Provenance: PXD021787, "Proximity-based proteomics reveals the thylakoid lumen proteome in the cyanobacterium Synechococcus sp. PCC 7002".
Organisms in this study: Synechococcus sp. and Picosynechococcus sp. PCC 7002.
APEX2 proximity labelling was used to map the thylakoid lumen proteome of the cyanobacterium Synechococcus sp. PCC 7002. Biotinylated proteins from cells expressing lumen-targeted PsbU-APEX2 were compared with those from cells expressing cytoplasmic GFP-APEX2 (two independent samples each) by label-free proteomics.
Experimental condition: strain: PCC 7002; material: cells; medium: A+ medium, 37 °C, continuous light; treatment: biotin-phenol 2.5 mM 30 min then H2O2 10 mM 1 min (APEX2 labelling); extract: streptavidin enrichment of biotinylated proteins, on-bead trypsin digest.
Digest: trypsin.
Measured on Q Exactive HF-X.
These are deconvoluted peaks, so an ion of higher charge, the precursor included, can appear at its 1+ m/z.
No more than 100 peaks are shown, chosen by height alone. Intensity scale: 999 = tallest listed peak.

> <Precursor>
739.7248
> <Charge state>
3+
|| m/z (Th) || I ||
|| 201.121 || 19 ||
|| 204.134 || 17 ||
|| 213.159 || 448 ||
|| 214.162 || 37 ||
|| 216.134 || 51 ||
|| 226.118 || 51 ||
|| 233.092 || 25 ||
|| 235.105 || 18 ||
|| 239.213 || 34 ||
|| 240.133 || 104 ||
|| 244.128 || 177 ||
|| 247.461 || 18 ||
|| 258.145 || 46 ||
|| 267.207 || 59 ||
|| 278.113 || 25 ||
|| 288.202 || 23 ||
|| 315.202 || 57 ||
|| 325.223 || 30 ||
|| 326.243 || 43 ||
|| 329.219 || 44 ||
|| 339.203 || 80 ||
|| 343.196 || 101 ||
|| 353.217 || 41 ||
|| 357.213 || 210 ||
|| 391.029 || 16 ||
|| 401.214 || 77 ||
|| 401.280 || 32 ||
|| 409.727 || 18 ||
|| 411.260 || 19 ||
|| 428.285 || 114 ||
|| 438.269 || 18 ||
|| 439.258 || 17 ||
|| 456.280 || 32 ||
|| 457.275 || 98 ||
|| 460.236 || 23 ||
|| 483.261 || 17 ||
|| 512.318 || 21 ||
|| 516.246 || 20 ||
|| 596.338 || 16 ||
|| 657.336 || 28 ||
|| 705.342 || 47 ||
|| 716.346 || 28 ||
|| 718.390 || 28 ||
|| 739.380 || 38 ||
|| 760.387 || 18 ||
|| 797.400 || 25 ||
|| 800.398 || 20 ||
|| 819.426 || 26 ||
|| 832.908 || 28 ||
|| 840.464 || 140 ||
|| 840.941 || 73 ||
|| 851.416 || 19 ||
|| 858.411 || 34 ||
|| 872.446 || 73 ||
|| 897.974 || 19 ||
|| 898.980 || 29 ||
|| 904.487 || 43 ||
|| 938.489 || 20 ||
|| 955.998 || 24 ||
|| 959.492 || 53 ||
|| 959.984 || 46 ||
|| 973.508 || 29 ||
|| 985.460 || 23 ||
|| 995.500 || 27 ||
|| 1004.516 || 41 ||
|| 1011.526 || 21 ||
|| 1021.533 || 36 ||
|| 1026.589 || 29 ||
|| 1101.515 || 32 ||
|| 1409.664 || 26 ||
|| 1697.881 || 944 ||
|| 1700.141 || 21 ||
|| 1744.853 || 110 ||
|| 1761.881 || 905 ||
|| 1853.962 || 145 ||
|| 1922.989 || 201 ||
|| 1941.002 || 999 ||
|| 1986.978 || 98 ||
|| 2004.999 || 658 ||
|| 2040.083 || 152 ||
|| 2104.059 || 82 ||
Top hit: IVSGVPAAIPVVGDQM(ox)VELLR and a calcium ion in place of two protons (+37.947 Da), position not fixed by the fragments, 90%
Protein match: Cytochrome b6 (petB, P28056)
Protein positions: 157-177
Precursor neutral mass: 2216.153 Da
Annotated peaks:
288.202 → y2 +LR
401.280 → y3 +L
315.202 → y5^2+ +VE
904.487 → y7 +QM(ox)
1409.664 → y12
705.342 → y12^2+
797.400 → y14^2+ +AI
832.908 → y15^2+ +A
1761.881 → y16 +P
959.492 → y18^2+ +GV
2004.999 → y19 +S
2104.059 → y20 +V
213.159 → b2 +IV
357.213 → b4 +SG
456.280 → b5 +V
512.318 → y4-H2O
1697.881 → y16-CH4SO
1744.853 → y16-NH3
872.446 → y16-H2O^2+
1853.962 → y18-CH4SO
1941.002 → y19-CH4SO
1986.978 → y19-H2O
2040.083 → y20-CH4SO
339.203 → b4-H2O
438.269 → b5-H2O
329.219 → a4
428.285 → a5
718.390 → prec-CH4SO^3+
226.118 → internal VSG-H2O
240.133 → internal PAA
244.128 → internal VSG
343.196 → internal VSGV
353.217 → internal PAAI
214.162 → b2 M+1